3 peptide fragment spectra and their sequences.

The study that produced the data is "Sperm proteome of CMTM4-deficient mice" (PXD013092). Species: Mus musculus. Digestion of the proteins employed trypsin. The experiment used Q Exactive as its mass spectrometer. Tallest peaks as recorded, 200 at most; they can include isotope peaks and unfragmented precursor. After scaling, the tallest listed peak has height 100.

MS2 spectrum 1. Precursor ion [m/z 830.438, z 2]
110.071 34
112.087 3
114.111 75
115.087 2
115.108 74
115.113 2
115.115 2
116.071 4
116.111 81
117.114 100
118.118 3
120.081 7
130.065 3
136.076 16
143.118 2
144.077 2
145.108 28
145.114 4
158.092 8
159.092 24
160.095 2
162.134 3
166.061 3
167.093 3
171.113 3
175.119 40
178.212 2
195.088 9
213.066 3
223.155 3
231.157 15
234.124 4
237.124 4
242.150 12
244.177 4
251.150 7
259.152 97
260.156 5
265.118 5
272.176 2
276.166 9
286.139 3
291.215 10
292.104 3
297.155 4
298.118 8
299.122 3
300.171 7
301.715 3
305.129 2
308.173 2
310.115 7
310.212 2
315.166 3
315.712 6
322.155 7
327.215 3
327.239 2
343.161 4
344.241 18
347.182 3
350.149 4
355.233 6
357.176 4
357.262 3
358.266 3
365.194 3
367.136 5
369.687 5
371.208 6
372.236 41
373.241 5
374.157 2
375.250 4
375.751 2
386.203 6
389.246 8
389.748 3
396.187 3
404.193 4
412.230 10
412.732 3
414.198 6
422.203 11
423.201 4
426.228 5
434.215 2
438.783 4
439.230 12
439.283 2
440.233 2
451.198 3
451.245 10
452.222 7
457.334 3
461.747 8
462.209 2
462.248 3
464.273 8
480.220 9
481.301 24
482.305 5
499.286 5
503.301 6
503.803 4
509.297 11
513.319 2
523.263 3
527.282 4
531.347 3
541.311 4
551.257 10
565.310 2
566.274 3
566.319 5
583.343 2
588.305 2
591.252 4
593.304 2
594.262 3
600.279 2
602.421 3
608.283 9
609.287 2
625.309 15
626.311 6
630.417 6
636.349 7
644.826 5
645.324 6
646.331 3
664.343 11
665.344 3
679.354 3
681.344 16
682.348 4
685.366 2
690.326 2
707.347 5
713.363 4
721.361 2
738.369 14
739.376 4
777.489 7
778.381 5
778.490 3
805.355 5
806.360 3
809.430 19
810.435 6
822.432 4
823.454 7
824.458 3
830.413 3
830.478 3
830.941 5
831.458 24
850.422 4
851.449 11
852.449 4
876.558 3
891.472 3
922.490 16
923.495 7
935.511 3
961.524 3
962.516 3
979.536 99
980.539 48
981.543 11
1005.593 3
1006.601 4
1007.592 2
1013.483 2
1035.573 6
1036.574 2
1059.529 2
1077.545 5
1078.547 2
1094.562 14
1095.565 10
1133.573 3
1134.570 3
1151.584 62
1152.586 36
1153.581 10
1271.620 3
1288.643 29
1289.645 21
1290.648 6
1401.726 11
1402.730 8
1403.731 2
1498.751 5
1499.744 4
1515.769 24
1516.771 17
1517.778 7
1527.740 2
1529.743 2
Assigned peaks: 175.119 -> y1, 276.166 -> y2, 439.230 -> y3, 625.309 -> y4, 809.430 -> y6, 979.536 -> y8, 1094.562 -> y9, 1151.584 -> y10, 1288.643 -> y11, 644.826 -> y11++, 1401.726 -> y12, 259.152 -> b1, 372.236 -> b2, 509.297 -> b3, 566.319 -> b4, 681.344 -> b5, 738.369 -> b6, 369.687 -> b6++, 851.449 -> b7, 426.228 -> b7++, 922.490 -> b8, 461.747 -> b8++, 1035.573 -> b9, 158.092 -> y1-NH3, 422.203 -> y3-NH3, 608.283 -> y4-NH3, 721.361 -> y5-NH3, 961.524 -> y8-H2O, 962.516 -> y8-NH3, 1077.545 -> y9-NH3, 1133.573 -> y10-H2O, 1271.620 -> y11-NH3, 231.157 -> a1, 344.241 -> a2, 481.301 -> a3, 823.454 -> a7, 143.118 -> internal-GI-CO, 167.093 -> internal-HG-CO, 171.113 -> internal-GI, 195.088 -> internal-HG, 223.155 -> internal-LH-CO, 237.124 -> internal-YT-CO, 242.150 -> internal-GIA, 251.150 -> internal-LH, 265.118 -> internal-YT, 272.176 -> internal-LW-CO, 286.139 -> internal-DGI, 300.171 -> internal-LW, 308.173 -> internal-LHG, 310.115 -> internal-HGD, 322.155 -> internal-WY-CO, 343.161 -> internal-GDGI, 350.149 -> internal-WY, 355.233 -> internal-GIAL, 357.176 -> internal-DGIA, 367.136 -> internal-HGDG, 371.208 -> internal-ALW, 423.201 -> internal-LHGD, 451.198 -> internal-WYT, 110.071 -> imm H, 112.087 -> imm R-NH3, 136.076 -> imm Y, 159.092 -> imm W, 145.108 -> cleaved tag, 114.111 -> reporter, 115.108 -> reporter, 115.113 -> reporter, 115.115 -> reporter, 116.111 -> reporter, 117.114 -> reporter, 118.118 -> reporter isotope, 160.095 -> imm W isotope, 260.156 -> b1 isotope, 373.241 -> b2 isotope, 440.233 -> y3 isotope, 462.248 -> b8++ isotope, 482.305 -> a3 isotope, 609.287 -> y4-NH3 isotope, 626.311 -> y4 isotope, 645.324 -> y11++ isotope, 682.348 -> b5 isotope, 739.376 -> b6 isotope, 810.435 -> y6 isotope, 824.458 -> a7 isotope, 852.449 -> b7 isotope, 923.495 -> b8 isotope, 980.539 -> y8 isotope, 981.543 -> y8 2nd isotope, 1036.574 -> b9 isotope, 1078.547 -> y9-NH3 isotope, 1095.565 -> y9 isotope, 1134.570 -> y10-H2O isotope, 1152.586 -> y10 isotope, 1153.581 -> y10 2nd isotope, 1289.645 -> y11 isotope, 1290.648 -> y11 2nd isotope, 1402.730 -> y12 isotope, 1403.731 -> y12 2nd isotope
Peptide matches:
1. (+144.10)-NLHGDGIALWYTR, probability 0.99
Order not shown by the fragments: none

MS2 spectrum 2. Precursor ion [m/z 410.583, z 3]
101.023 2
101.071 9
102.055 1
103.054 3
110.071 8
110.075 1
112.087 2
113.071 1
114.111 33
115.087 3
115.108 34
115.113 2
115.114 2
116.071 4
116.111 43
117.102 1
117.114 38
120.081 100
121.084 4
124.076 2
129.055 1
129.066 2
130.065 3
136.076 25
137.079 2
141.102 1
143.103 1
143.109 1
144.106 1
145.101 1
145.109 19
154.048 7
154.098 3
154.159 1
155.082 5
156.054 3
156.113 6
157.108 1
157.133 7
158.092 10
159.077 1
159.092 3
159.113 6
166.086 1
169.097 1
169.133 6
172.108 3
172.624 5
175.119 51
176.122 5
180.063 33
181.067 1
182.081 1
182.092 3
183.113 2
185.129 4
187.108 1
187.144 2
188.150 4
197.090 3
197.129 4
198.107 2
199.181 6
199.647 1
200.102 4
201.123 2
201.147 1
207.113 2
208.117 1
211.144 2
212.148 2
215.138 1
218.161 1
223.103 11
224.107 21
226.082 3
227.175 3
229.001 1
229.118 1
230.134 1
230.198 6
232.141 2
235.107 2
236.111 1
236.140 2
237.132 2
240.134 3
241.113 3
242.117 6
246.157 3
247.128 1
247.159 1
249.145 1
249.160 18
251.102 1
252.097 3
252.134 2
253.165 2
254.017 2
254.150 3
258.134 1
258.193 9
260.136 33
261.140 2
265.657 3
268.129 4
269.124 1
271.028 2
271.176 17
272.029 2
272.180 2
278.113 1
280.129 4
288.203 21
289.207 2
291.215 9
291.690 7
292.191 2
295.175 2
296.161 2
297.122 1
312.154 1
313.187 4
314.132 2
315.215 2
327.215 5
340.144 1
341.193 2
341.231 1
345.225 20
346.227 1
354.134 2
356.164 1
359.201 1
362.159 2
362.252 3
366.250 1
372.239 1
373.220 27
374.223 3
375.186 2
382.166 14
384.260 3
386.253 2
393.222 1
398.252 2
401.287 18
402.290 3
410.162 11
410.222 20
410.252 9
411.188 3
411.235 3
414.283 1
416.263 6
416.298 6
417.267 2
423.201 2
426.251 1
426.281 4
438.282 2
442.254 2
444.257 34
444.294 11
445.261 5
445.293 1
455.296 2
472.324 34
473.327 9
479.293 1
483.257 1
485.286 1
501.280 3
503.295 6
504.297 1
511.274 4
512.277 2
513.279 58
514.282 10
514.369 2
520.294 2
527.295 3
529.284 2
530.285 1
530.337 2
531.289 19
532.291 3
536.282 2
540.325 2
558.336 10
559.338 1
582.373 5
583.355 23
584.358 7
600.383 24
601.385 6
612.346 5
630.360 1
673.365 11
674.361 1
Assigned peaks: 175.119 -> y1, 288.203 -> y2, 401.287 -> y3, 201.147 -> y3++, 472.324 -> y4, 600.383 -> y5, 260.136 -> b1, 373.220 -> b2, 444.257 -> b3, 531.289 -> b4, 630.360 -> b5, 157.108 -> y1-H2O, 158.092 -> y1-NH3, 271.176 -> y2-NH3, 384.260 -> y3-NH3, 455.296 -> y4-NH3, 583.355 -> y5-NH3, 426.251 -> b3-H2O, 513.279 -> b4-H2O, 612.346 -> b5-H2O, 232.141 -> a1, 345.225 -> a2, 416.263 -> a3, 503.295 -> a4, 157.133 -> internal-LA-CO, 159.077 -> internal-AS, 159.113 -> internal-SV-CO, 169.097 -> internal-SV-H2O, 172.108 -> internal-QA-CO, 185.129 -> internal-LA, 187.108 -> internal-SV, 199.181 -> internal-LL-CO, 200.102 -> internal-QA, 227.175 -> internal-LL, 313.187 -> internal-QAL, 101.071 -> imm Q, 112.087 -> imm R-NH3, 145.109 -> cleaved tag, 114.111 -> reporter, 115.108 -> reporter, 115.113 -> reporter, 115.114 -> reporter, 116.111 -> reporter, 117.102 -> reporter, 117.114 -> reporter, 176.122 -> y1 isotope, 261.140 -> b1 isotope, 272.180 -> y2-NH3 isotope, 289.207 -> y2 isotope, 346.227 -> a2 isotope, 374.223 -> b2 isotope, 402.290 -> y3 isotope, 417.267 -> a3 isotope, 445.261 -> b3 isotope, 473.327 -> y4 isotope, 504.297 -> a4 isotope, 514.282 -> b4-H2O isotope, 532.291 -> b4 isotope, 584.358 -> y5-NH3 isotope, 601.385 -> y5 isotope
Peptide matches:
1. (+144.10)-DLASVQALLR, probability 0.99
Order not shown by the fragments: none

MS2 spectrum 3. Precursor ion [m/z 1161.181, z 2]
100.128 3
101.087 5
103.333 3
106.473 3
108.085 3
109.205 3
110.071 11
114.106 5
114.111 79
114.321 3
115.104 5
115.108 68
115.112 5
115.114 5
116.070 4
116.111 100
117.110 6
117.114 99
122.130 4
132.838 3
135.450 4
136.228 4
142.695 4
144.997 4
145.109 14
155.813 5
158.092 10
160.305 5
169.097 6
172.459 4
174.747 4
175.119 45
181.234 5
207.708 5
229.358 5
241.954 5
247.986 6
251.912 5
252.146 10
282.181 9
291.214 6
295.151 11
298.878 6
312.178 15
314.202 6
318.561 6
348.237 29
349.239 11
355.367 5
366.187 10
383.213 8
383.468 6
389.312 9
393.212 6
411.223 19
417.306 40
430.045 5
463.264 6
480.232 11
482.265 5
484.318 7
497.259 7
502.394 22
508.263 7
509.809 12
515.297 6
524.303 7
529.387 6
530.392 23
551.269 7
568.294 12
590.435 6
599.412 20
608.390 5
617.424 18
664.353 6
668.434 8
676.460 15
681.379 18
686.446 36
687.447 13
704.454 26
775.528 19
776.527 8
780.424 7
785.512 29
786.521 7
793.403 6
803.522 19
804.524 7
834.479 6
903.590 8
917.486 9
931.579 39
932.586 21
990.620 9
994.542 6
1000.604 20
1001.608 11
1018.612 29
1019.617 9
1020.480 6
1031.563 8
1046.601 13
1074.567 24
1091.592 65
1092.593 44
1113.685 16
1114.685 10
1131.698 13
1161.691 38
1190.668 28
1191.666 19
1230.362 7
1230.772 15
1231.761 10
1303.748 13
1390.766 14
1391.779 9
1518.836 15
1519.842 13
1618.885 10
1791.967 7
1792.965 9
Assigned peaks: 175.119 -> y1, 312.178 -> y2, 383.213 -> y3, 497.259 -> y4, 568.294 -> y5, 681.379 -> y6, 994.542 -> y9, 1091.592 -> y10, 1190.668 -> y11, 1303.748 -> y12, 1518.836 -> y14, 1791.967 -> y17, 417.306 -> b1, 530.392 -> b2, 617.424 -> b3, 704.454 -> b4, 803.522 -> b5, 931.579 -> b6, 1018.612 -> b7, 1131.698 -> b8, 1230.772 -> b9, 158.092 -> y1-NH3, 295.151 -> y2-NH3, 366.187 -> y3-NH3, 480.232 -> y4-NH3, 551.269 -> y5-NH3, 664.353 -> y6-NH3, 1074.567 -> y10-NH3, 599.412 -> b3-H2O, 686.446 -> b4-H2O, 785.512 -> b5-H2O, 1000.604 -> b7-H2O, 1113.685 -> b8-H2O, 389.312 -> a1, 502.394 -> a2, 676.460 -> a4, 775.528 -> a5, 903.590 -> a6, 990.620 -> a7, 169.097 -> internal-PA, 282.181 -> internal-PAL, 411.223 -> internal-PALE, 110.071 -> imm H, 145.109 -> cleaved tag, 114.106 -> reporter, 114.111 -> reporter, 115.104 -> reporter, 115.108 -> reporter, 115.112 -> reporter, 115.114 -> reporter, 116.111 -> reporter, 117.110 -> reporter, 117.114 -> reporter, 687.447 -> b4-H2O isotope, 776.527 -> a5 isotope, 786.521 -> b5-H2O isotope, 804.524 -> b5 isotope, 932.586 -> b6 isotope, 1001.608 -> b7-H2O isotope, 1019.617 -> b7 isotope, 1092.593 -> y10 isotope, 1114.685 -> b8-H2O isotope, 1191.666 -> y11 isotope, 1519.842 -> y14 isotope, 1792.965 -> y17 isotope
Peptide matches:
1. (+144.10)-K(+144.10)ISSVQSIVPALEIANAHR, probability 0.99
Order not shown by the fragments: A11-E13